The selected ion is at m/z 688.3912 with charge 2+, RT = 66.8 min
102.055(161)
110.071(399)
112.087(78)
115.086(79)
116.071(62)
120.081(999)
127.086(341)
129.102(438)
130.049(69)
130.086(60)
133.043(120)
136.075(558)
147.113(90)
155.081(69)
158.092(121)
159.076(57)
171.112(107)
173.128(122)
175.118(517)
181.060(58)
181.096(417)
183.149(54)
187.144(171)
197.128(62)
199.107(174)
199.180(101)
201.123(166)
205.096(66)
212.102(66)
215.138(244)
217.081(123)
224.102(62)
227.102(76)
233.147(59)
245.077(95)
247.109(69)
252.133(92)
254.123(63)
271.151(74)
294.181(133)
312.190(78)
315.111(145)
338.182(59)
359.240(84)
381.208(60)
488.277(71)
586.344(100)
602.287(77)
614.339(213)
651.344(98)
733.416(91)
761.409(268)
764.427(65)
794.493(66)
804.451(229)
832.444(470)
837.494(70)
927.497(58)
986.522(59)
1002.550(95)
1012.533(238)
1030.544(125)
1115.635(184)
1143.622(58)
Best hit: RNPFVFAPTLLT
Estimated confidence: 99%
Modifications: none | Molecular formula: C66H102N16O16 | Protein: Afamin (AFM, A0A6I9IGR6) | Organism: Vicugna pacos | Measured neutral mass: 1374.768 Da | Termini: one end was not made by the enzyme | Order taken from the database: R1-N2, P3-V5, P8-T9, L11-T12
Peak assignments:
102.055(161) y1-H2O
110.071(399) none
112.087(78) imm. R-NH3
115.086(79) none
116.071(62) none
120.081(999) imm. F
127.086(341) none
129.102(438) none
130.049(69) none
130.086(60) none
133.043(120) none
136.075(558) none
147.113(90) none
155.081(69) none
158.092(121) none
159.076(57) none
171.112(107) none
173.128(122) none
175.118(517) none
181.060(58) none
181.096(417) none
183.149(54) none
187.144(171) none
197.128(62) none
199.107(174) none
199.180(101) none
201.123(166) none
205.096(66) none
212.102(66) none
215.138(244) y2-H2O
217.081(123) none
224.102(62) none
227.102(76) none
233.147(59) y2
245.077(95) none
247.109(69) none
252.133(92) none
254.123(63) b2-NH3
271.151(74) b2
294.181(133) internal PTL-H2O
312.190(78) internal PTL
315.111(145) none
338.182(59) none
359.240(84) none
381.208(60) b6++
488.277(71) none
586.344(100) a5
602.287(77) none
614.339(213) b5
651.344(98) none
733.416(91) a6
761.409(268) b6
764.427(65) none
794.493(66) none
804.451(229) a7
832.444(470) b7
837.494(70) none
927.497(58) none
986.522(59) none
1002.550(95) a9
1012.533(238) b9-H2O
1030.544(125) b9
1115.635(184) a10
1143.622(58) b10

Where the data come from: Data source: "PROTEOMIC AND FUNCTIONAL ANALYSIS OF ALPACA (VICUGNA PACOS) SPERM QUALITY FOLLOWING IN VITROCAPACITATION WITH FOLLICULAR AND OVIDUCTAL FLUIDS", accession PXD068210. The sample comes from Vicugna pacos. Protease: trypsin. Instrument: Q Exactive, HCD.